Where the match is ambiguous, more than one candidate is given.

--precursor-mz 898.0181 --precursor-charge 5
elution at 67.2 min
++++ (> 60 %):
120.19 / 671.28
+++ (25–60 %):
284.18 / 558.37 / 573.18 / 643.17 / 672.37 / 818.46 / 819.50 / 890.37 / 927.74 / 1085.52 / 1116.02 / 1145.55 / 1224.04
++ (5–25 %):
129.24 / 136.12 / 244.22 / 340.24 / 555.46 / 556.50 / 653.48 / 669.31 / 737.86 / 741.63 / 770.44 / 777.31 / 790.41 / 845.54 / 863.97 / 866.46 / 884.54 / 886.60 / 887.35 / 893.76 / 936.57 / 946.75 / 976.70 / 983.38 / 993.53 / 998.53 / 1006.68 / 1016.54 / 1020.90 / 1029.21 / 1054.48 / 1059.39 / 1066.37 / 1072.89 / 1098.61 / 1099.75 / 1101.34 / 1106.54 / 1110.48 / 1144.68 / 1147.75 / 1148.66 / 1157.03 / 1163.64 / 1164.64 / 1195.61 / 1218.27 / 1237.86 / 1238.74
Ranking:
  RDTANLFPQTSLTLHMWPDTEGTFNVEC[Carbamidomethyl]LTTDHYTGGMK via the M+1 peak - 0.60
  RDTANLFPQTSLTLHMWPDTEGTFN[Deamidated]VEC[Carbamidomethyl]LTTDHYTGGMK - 0.20
The 1 Da shift has two readings: isotope or deamidation.
Species: Homo sapiens
Precursor neutral mass: 4485.054 Da (M+1 peak)
Fragment ions for the first candidate:
1110.48 y10
976.70 y25^3
558.37 b5
671.28 b6 +L
818.46 b7 +F
1144.68 b10 +PQT
573.18 b10^2
1163.64 b20^2
819.50 b21^3 +E
890.37 y8-H2O
653.48 b6-H2O
244.22 a2
129.24 a1 or y1-H2O
120.19 Imm-F
136.12 Imm-Y
672.37 b6+i

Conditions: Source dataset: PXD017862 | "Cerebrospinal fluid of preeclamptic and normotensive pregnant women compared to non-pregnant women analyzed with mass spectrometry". The sample under study is from Homo sapiens. Enzymatic digestion was performed using trypsin. Instrument: Orbitrap Fusion Lumos; fragmentation: HCD. Fragments were measured at unit resolution, so match them within 0.5 m/z.